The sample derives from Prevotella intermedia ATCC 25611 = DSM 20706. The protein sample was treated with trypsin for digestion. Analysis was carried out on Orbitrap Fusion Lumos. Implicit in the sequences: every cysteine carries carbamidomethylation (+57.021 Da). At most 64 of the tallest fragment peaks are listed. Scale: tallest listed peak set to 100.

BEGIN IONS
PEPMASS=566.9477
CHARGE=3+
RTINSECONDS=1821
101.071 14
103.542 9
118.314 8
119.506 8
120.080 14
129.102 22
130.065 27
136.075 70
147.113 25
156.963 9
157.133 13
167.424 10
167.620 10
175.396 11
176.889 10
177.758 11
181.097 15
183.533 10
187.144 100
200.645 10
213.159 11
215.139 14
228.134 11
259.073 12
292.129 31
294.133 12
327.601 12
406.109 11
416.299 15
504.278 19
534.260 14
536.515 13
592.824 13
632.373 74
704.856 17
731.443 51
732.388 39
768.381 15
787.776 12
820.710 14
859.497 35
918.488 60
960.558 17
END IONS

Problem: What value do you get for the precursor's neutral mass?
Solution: (m/z − 1.00728) × 3 = 1697.821 Da.

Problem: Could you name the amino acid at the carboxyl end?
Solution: It is lysine (K).

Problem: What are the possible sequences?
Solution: YQM(ox)NWTQVSELRK
How sure: 0.99

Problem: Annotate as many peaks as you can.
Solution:
147.113  y1
416.299  y3
632.373  y5
731.443  y6
859.497  y7
960.558  y8
768.381  y12++
292.129  b2
129.102  y1-H2O
101.071  imm. Q
136.075  imm. Y

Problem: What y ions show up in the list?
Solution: y1, y3, y5, y6, y7, y8 and y12.

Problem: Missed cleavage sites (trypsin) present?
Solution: missed=1; after R12.

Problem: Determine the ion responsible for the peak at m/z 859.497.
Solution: m/z 859.497 is y7: the last 7 residues (QVSELRK), charge 1+.